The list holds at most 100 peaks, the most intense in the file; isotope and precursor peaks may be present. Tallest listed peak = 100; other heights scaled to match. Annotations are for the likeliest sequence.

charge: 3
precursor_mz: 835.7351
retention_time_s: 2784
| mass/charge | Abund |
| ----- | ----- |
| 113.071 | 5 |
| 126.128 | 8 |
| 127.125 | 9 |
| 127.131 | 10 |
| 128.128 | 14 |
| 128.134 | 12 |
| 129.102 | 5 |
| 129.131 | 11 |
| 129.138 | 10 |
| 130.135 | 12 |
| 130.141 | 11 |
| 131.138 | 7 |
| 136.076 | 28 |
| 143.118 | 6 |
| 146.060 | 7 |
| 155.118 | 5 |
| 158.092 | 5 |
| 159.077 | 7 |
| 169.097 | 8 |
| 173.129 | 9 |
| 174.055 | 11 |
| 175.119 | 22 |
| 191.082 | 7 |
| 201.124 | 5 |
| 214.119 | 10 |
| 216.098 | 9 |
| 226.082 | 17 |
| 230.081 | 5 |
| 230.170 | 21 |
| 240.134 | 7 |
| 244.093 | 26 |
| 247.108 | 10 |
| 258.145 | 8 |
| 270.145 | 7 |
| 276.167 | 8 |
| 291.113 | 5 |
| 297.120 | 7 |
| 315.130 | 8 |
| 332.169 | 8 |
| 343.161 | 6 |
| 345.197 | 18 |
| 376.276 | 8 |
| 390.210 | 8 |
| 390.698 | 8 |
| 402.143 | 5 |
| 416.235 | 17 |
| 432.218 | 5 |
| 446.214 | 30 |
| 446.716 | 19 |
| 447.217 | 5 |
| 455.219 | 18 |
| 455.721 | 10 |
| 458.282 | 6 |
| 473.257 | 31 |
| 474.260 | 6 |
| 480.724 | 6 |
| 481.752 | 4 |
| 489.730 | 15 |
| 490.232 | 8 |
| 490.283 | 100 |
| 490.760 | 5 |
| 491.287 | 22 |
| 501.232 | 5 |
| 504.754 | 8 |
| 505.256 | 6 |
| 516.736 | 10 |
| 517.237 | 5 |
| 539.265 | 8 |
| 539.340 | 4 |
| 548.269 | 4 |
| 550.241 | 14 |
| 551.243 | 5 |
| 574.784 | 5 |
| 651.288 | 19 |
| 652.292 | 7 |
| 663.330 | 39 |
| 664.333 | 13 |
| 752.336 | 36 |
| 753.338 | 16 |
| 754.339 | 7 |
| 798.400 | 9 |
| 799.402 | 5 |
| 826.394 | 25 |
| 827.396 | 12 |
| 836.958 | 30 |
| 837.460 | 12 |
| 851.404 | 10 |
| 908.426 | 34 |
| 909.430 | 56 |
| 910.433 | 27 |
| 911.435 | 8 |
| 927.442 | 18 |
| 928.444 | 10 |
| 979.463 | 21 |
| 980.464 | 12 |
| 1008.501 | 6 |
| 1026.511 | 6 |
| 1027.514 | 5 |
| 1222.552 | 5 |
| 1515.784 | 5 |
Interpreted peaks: 175.119 [y1], 276.167 [y2], 390.210 [y3], 550.241 [y4], 651.288 [y5], 752.336 [y6], 851.404 [y7], 908.426 [y8], 979.463 [y9], 1222.552 [y11], 345.197 [b1], 416.235 [b2], 473.257 [b3], 663.330 [b4], 826.394 [b5], 927.442 [b6], 1026.511 [b7], 158.092 [y1-NH3], 909.430 [b6-H2O], 1008.501 [b7-H2O], 798.400 [a5], 159.077 [internal SA], 173.129 [internal TV-CO], 201.124 [internal TV], 214.119 [internal VN], 216.098 [internal NT], 226.082 [internal NE-H2O], 240.134 [internal VSA-H2O], 244.093 [internal NE], 258.145 [internal VSA], 297.120 [internal NEA-H2O], 315.130 [internal NEA], 343.161 [internal VNE], 136.076 [Y immonium], 230.170 [intact tag], 126.128 [reporter ion], 127.125 [reporter ion], 127.131 [reporter ion], 128.128 [reporter ion], 128.134 [reporter ion], 129.131 [reporter ion], 129.138 [reporter ion], 130.135 [reporter ion], 130.141 [reporter ion], 131.138 [reporter ion], 474.260 [b3 M+1], 551.243 [y4 M+1], 652.292 [y5 M+1], 664.333 [b4 M+1], 753.338 [y6 M+1], 754.339 [y6 M+2], 799.402 [a5 M+1], 827.396 [b5 M+1], 910.433 [b6-H2O M+1], 911.435 [b6-H2O M+2], 928.444 [b6 M+1], 980.464 [y9 M+1], 1027.514 [b7 M+1]
Top hit: [TMT6plex]-DAGW[Trp->Kynurenin]YTVSAVNEAGVTTC[Carbamidomethyl]NTR - fairly high, 90%
Molecular formula: C102[13C]4H166N29[15N]O38S | Calculated mass: 2504.1805 Da | Bonds covered: 17 of 20 | Protein match: Myotilin (Myot, Q9JIF9) | Order taken from the database: S8-V10, N11-E12

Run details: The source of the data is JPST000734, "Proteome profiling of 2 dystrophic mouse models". The sample derives from Mus musculus. Proteolysis was carried out with trypsin. Instrument and fragmentation method: Q Exactive, HCD.